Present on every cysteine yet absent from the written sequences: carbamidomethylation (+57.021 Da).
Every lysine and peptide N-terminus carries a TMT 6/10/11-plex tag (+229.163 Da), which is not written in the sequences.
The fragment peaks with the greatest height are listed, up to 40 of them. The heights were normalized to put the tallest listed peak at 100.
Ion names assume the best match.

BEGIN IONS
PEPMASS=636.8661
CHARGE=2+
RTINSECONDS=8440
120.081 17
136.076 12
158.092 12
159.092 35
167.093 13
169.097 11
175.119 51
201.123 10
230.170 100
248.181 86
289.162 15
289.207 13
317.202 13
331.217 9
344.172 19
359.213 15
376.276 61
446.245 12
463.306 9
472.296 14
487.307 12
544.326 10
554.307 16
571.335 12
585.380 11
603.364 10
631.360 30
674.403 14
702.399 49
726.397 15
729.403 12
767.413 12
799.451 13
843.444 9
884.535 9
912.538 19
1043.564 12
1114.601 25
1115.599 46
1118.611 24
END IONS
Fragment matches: 158.092 (y(1)-NH3) | 159.092 (imm W) | 175.119 (y(1)) | 230.170 (tag ion) | 289.207 (a(1)) | 317.202 (b(1)) | 344.172 (y(2)-NH3) | 544.326 (b(3)) | 554.307 (y(4)-NH3) | 571.335 (y(4)) | 603.364 (a(4)) | 631.360 (b(4)) | 674.403 (a(5)) | 702.399 (b(5)) | 729.403 (y(6)) | 799.451 (b(6)) | 843.444 (y(7)) | 884.535 (a(7)) | 912.538 (b(7))
Shortlist:
1. SLNSAPLWR, 99%
Modified residues: only the fixed ones | Elemental formula: C55[13C]4H94N15[15N]O15 | Precursor error: -1.0 ppm | Share of listed intensity explained: 50% | From protein: Zinc finger ZZ-type and EF-hand domain-containing protein 1 (ZZEF1, O43149) | Position in protein: 2211-2219 | Species: Homo sapiens | Residues the ladder does not order: none

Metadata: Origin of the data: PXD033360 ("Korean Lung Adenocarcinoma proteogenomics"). The material is from Homo sapiens. Conditions of this sample: material: lung tissue; clinical group: never-smoker lung adenocarcinoma without EGFR or ALK alteration; extract: tryptic peptides, high-pH reversed-phase fraction, global proteome; fraction: 12. Protein cleavage by trypsin. The fragmentation method was HCD, and the measurements were made on Q Exactive.